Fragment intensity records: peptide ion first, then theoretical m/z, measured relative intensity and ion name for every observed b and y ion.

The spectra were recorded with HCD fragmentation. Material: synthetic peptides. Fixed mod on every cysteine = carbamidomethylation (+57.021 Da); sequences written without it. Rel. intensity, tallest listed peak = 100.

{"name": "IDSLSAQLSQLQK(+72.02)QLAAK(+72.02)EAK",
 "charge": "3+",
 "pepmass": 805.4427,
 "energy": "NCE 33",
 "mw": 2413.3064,
 "mass": [147.113, 218.150, 229.118, 316.150, 547.309, 618.346, 689.383, 715.362, 802.467, 828.446, 914.512, 930.525, 1130.642, 1258.700],
 "intensity": [94, 33, 100, 54, 46, 43, 78, 42, 62, 20, 26, 44, 47, 21],
 "ion": ["y1+", "y2+", "b2+", "b3+", "y4+", "y5+", "y6+", "b7+", "y7+", "b8+", "y15++", "y8+", "y9+", "y10+"]}

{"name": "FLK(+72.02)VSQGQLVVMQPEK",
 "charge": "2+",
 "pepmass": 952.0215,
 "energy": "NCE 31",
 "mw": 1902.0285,
 "mass": [147.113, 261.160, 276.155, 373.208, 461.276, 472.268, 501.267, 537.303, 560.344, 632.307, 647.376, 731.376, 775.435, 814.447, 821.945, 830.444, 832.456, 878.487, 943.528, 960.515, 1071.587, 1073.599, 1128.608, 1172.667, 1256.667, 1271.736, 1343.699, 1442.767, 1530.835, 1642.883],
 "intensity": [16, 12, 9, 69, 100, 2, 11, 1, 10, 19, 2, 25, 1, 1, 1, 12, 2, 3, 9, 3, 5, 2, 19, 3, 5, 3, 33, 13, 1, 3],
 "ion": ["y1+", "b2+", "y2+", "y3+", "b3+", "y8++", "y4+", "b9++", "b4+", "y5+", "b5+", "y6+", "b6+", "b14++", "y14++", "y7+", "b7+", "y15++", "y8+", "b8+", "y9+", "b9+", "y10+", "b10+", "y11+", "b11+", "y12+", "y13+", "b13+", "y14+"]}

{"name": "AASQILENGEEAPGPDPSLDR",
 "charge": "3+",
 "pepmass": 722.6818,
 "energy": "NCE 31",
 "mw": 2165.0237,
 "mass": [143.081, 175.119, 230.114, 290.146, 294.161, 358.172, 400.201, 403.230, 428.712, 471.256, 477.238, 490.262, 512.757, 584.340, 587.315, 702.342, 713.383, 727.331, 799.394, 827.426, 856.416, 884.447, 953.469, 1024.506, 1142.532, 1153.548, 1213.570, 1339.612],
 "intensity": [13, 28, 8, 1, 11, 9, 34, 4, 2, 18, 82, 1, 11, 10, 100, 12, 21, 3, 14, 4, 23, 5, 62, 8, 5, 2, 3, 1],
 "ion": ["b2+", "y1+", "b3+", "y2+", "y5++", "b4+", "y7++", "y3+", "y8++", "b5+", "y9++", "y4+", "y10++", "b6+", "y5+", "y6+", "b7+", "y14++", "y7+", "b8+", "y8+", "b9+", "y9+", "y10+", "b11+", "y11+", "b12+", "y13+"]}

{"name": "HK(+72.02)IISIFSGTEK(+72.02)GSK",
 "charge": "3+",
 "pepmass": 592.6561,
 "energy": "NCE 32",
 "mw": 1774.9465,
 "mass": [147.113, 234.145, 282.679, 291.166, 326.195, 338.182, 361.190, 382.737, 389.701, 451.266, 456.271, 491.282, 499.787, 506.751, 528.298, 563.293, 564.350, 620.325, 651.382, 721.373, 764.466, 771.912, 778.394, 815.428, 865.426, 911.535, 998.567, 1012.495, 1055.588, 1125.579, 1156.636, 1212.611],
 "intensity": [17, 9, 3, 29, 31, 59, 4, 1, 4, 42, 1, 36, 2, 4, 1, 2, 39, 23, 65, 30, 46, 1, 76, 2, 100, 9, 2, 28, 1, 1, 1, 1],
 "ion": ["y1+", "y2+", "b4++", "y3+", "b5++", "b2+", "y6++", "b6++", "y7++", "b3+", "b7++", "y4+", "b8++", "y9++", "b9++", "y10++", "b4+", "y5+", "b5+", "y6+", "b6+", "b13++", "y7+", "b14++", "y8+", "b7+", "b8+", "y9+", "b9+", "y10+", "b10+", "y11+"]}

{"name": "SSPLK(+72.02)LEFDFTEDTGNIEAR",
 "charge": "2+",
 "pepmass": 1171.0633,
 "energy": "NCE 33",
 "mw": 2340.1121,
 "mass": [175.119, 246.156, 272.124, 375.199, 385.208, 488.283, 585.324, 602.326, 659.347, 760.395, 875.422, 1004.464, 1105.512, 1252.580, 1367.607, 1514.676, 1643.718, 1756.802, 1956.919],
 "intensity": [52, 67, 21, 27, 30, 9, 25, 12, 24, 100, 32, 32, 40, 77, 58, 78, 79, 59, 13],
 "ion": ["y1+", "y2+", "b3+", "y3+", "b4+", "y4+", "b5+", "y5+", "y6+", "y7+", "y8+", "y9+", "y10+", "y11+", "y12+", "y13+", "y14+", "y15+", "y16+"]}

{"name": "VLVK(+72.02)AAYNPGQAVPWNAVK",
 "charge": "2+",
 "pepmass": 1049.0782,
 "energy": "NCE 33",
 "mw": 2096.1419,
 "mass": [147.113, 213.160, 246.181, 312.228, 317.218, 431.261, 512.344, 654.419, 714.393, 813.462, 884.499, 1166.632, 1280.675],
 "intensity": [5, 20, 7, 7, 7, 9, 7, 8, 100, 9, 8, 46, 8],
 "ion": ["y1+", "b2+", "y2+", "b3+", "y3+", "y4+", "b4+", "b6+", "y6+", "y7+", "y8+", "y11+", "y12+"]}

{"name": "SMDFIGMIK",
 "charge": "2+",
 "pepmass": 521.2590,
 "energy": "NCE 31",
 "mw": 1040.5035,
 "mass": [147.113, 219.080, 224.633, 260.197, 334.107, 391.237, 448.259, 481.175, 561.343, 651.281, 708.411, 782.321, 823.438, 895.405, 954.479],
 "intensity": [44, 38, 2, 34, 49, 4, 44, 1, 17, 4, 65, 21, 100, 2, 5],
 "ion": ["y1+", "b2+", "y4++", "y2+", "b3+", "y3+", "y4+", "b4+", "y5+", "b6+", "y6+", "b7+", "y7+", "b8+", "y8+"]}

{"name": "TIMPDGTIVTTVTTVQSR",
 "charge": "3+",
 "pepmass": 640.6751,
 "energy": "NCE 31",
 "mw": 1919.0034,
 "mass": [175.119, 215.139, 262.151, 295.666, 346.180, 390.210, 443.232, 489.278, 590.326, 602.848, 615.281, 691.373, 716.328, 739.396, 787.923, 790.442, 829.412, 853.443, 891.489, 928.481, 992.537, 1091.605, 1130.576, 1204.690, 1362.759, 1477.786],
 "intensity": [37, 100, 8, 1, 11, 20, 3, 22, 23, 1, 9, 89, 12, 1, 3, 27, 8, 8, 21, 3, 28, 8, 1, 4, 1, 1],
 "ion": ["y1+", "b2+", "y2+", "y5++", "b3+", "y3+", "b4+", "y4+", "y5+", "y11++", "b6+", "y6+", "b7+", "y14++", "y15++", "y7+", "b8+", "y16++", "y8+", "b9+", "y9+", "y10+", "b11+", "y11+", "y13+", "y14+"]}

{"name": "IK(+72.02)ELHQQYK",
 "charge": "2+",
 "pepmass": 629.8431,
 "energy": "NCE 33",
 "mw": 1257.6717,
 "mass": [147.113, 310.176, 314.207, 408.722, 411.229, 438.235, 443.250, 473.243, 475.259, 556.334, 566.293, 573.301, 693.393, 703.352, 816.436, 821.452, 945.479, 949.510, 1112.573, 1145.595],
 "intensity": [28, 23, 54, 2, 8, 10, 44, 4, 12, 6, 25, 74, 14, 51, 38, 15, 100, 20, 8, 35],
 "ion": ["y1+", "y2+", "b2+", "y6++", "b6++", "y3+", "b3+", "y7++", "b7++", "b4+", "y4+", "y8++", "b5+", "y5+", "y6+", "b6+", "y7+", "b7+", "b8+", "y8+"]}

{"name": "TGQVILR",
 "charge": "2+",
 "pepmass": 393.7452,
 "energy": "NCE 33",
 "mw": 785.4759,
 "mass": [175.119, 250.681, 287.135, 288.203, 386.203, 401.287, 500.355],
 "intensity": [47, 1, 7, 33, 3, 72, 100],
 "ion": ["y1+", "y4++", "b3+", "y2+", "b4+", "y3+", "y4+"]}

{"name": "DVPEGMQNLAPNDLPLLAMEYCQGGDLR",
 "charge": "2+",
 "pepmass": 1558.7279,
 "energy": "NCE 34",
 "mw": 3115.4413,
 "mass": [175.119, 288.203, 968.425, 1228.509, 1299.546, 1622.766],
 "intensity": [33, 100, 41, 34, 45, 38],
 "ion": ["y1+", "y2+", "y8+", "y10+", "y11+", "y14+"]}

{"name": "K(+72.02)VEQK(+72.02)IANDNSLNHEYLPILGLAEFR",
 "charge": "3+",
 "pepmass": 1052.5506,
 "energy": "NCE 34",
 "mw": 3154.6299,
 "mass": [175.119, 226.119, 300.192, 322.187, 429.234, 451.230, 522.267, 557.293, 635.351, 692.373, 757.409, 779.425, 805.457, 918.541, 993.526, 1015.594, 1108.061, 1128.678, 1143.579, 1200.121, 1291.741, 1300.179, 1364.209, 1420.783, 1428.730, 1557.842, 1671.885, 1784.969],
 "intensity": [17, 2, 30, 20, 24, 4, 10, 13, 6, 17, 7, 4, 16, 5, 5, 100, 6, 22, 8, 5, 26, 4, 2, 28, 5, 10, 7, 3],
 "ion": ["y1+", "y3++", "b2+", "y2+", "b3+", "y3+", "y4+", "b4+", "y5+", "y6+", "b5+", "y13++", "y7+", "y8+", "y17++", "y9+", "y19++", "y10+", "y20++", "y21++", "y11+", "y22++", "y23++", "y12+", "y24++", "y13+", "y14+", "y15+"]}

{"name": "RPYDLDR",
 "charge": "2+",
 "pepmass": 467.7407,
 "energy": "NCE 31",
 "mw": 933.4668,
 "mass": [175.119, 254.161, 266.629, 290.146, 323.171, 341.164, 380.685, 389.690, 403.230, 417.224, 518.257, 532.251, 645.336, 681.320, 760.362, 778.373],
 "intensity": [100, 7, 1, 1, 1, 1, 1, 18, 50, 5, 5, 51, 10, 8, 48, 52],
 "ion": ["y1+", "b2+", "b4++", "y2+", "b5++", "y5++", "b6++", "y6++", "y3+", "b3+", "y4+", "b4+", "b5+", "y5+", "b6+", "y6+"]}

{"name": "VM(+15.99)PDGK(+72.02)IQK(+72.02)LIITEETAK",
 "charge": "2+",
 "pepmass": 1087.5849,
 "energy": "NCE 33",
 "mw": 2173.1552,
 "mass": [147.113, 218.150, 247.111, 319.198, 448.240, 577.283, 678.330, 716.328, 791.415, 904.499, 964.533, 1017.583, 1217.699, 1270.671, 1345.757, 1458.841, 1658.958, 1715.979, 1928.059],
 "intensity": [21, 16, 41, 28, 18, 26, 100, 16, 92, 57, 68, 64, 50, 7, 89, 58, 6, 16, 28],
 "ion": ["y1+", "y2+", "b2+", "y3+", "y4+", "y5+", "y6+", "b6+", "y7+", "y8+", "y16++", "y9+", "y10+", "b10+", "y11+", "y12+", "y13+", "y14+", "y16+"]}